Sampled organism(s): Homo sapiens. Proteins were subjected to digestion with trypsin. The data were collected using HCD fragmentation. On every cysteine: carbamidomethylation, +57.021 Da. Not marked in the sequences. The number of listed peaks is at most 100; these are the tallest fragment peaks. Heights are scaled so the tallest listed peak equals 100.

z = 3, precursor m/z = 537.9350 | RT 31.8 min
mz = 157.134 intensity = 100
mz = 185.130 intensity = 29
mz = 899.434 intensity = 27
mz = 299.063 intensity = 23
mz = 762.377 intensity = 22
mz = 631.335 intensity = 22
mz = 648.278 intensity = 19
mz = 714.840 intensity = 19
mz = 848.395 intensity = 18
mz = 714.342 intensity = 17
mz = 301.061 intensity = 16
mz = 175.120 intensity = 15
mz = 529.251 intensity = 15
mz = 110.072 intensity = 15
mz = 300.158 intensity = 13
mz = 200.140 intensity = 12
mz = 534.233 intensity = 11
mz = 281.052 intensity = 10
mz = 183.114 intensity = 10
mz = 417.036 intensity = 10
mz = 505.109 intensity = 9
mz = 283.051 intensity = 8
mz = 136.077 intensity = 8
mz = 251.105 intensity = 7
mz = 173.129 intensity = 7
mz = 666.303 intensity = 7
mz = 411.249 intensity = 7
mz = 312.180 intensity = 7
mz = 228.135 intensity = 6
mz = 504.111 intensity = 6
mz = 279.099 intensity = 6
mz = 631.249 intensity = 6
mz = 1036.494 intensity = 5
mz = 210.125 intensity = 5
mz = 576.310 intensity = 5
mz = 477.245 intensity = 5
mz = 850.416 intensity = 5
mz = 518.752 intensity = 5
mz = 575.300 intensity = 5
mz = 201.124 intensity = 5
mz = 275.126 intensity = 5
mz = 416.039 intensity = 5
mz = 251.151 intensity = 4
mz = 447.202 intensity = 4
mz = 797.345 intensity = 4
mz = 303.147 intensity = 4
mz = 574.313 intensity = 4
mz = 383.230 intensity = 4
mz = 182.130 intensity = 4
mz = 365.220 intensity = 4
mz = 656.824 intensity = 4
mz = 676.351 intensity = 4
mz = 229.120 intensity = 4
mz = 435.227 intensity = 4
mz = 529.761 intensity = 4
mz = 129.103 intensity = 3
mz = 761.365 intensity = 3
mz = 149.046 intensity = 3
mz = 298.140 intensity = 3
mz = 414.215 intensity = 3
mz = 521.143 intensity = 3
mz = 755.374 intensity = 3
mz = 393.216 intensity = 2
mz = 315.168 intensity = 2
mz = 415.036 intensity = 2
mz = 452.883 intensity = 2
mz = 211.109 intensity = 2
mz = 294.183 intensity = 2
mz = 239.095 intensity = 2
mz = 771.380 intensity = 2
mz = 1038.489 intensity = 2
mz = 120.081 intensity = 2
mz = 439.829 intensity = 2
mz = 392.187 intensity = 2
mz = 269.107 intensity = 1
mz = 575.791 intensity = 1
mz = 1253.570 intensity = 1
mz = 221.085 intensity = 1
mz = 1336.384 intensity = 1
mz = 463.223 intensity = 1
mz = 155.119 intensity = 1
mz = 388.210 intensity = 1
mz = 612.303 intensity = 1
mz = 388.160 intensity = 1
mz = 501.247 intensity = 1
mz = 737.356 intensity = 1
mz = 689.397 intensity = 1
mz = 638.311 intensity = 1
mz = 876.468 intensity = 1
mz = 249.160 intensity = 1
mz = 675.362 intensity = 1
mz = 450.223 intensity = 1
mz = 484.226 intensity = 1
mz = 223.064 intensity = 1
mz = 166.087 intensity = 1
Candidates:
  ALDYIHHMGYVHR [very high]
Mods: none; Elemental formula: C73H106N22O18S; Calculated mass: 1610.7776 Da; Precursor error: +3.4 ppm; Matched intensity: 55%; Taxon: Homo sapiens; Observed mass: 1610.783 Da
Fragment annotation: 175.120: y1; 312.180: y2; 411.249: y3; 574.313: y4; 631.335: y5; 762.377: y6; 899.434: y7; 450.223: y7^2; 1036.494: y8; 518.752: y8^2; 575.300: y9^2; 656.824: y10^2; 714.342: y11^2; 185.130: b2; 300.158: b3; 463.223: b4; 576.310: b5; 1038.489: b9; 157.134: a2; 435.227: a4; 201.124: int. LD-28; 229.120: int. LD; 251.105: int. DY-28; 251.151: int. IH; 269.107: int. HM; 275.126: int. HH; 279.099: int. DY; 388.210: int. IHH; 392.187: int. LDY; 414.215: int. YIH; 110.072: imm H; 136.077: imm Y; 714.840: y11^2 isotope